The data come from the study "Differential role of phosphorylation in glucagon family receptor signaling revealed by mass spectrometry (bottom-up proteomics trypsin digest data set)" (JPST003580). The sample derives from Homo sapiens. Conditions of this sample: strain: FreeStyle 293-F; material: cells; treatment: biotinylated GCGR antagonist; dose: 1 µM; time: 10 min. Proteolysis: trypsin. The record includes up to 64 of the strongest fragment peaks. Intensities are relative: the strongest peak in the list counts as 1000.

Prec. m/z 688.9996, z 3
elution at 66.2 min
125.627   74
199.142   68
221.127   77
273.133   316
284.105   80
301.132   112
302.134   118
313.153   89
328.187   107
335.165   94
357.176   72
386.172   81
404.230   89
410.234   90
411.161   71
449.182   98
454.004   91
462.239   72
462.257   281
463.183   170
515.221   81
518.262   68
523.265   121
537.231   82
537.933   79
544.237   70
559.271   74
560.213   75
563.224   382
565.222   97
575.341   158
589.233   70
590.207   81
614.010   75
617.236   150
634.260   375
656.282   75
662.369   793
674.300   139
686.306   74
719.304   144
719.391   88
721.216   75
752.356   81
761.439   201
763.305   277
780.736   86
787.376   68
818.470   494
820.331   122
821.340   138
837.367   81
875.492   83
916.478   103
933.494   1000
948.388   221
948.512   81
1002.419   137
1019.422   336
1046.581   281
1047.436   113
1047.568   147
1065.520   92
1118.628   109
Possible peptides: {"[+57.0215]-GWFDAEGQALDGVSISDLK": 0.75}
Neutral mass: 2063.977 Da
Assigned peaks: 933.494 y9; 662.369 y6; 818.470 y8; 563.224 b4; 634.260 b5; 1019.422 b9; 273.133 a2; 462.257 y4; 1046.581 y10; 763.305 b6; 948.388 b8; 761.439 y7; 463.183 int. FDAE; 575.341 y5; 820.331 b7; 301.132 b2; 916.478 y9-NH3; 449.182 int. WFD; 357.176 int. ALDG